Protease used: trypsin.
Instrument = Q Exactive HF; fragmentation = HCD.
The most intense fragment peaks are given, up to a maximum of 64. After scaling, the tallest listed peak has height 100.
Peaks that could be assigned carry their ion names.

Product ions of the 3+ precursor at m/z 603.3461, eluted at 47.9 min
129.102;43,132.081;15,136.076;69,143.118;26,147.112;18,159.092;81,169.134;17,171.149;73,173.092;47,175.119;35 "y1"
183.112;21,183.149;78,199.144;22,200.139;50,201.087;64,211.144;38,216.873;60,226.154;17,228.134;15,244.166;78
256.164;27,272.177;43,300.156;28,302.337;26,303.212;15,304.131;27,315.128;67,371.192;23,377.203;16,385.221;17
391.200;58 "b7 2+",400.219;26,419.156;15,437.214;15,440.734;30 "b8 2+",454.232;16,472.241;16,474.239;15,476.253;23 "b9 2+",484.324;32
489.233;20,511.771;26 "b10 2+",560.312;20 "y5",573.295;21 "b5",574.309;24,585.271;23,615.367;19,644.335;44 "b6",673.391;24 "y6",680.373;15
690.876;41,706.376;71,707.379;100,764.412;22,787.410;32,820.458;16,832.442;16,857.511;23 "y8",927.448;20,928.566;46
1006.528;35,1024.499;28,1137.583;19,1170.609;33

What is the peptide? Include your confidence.
1) RTSLDAHVAAILSQLGR	strong, 90%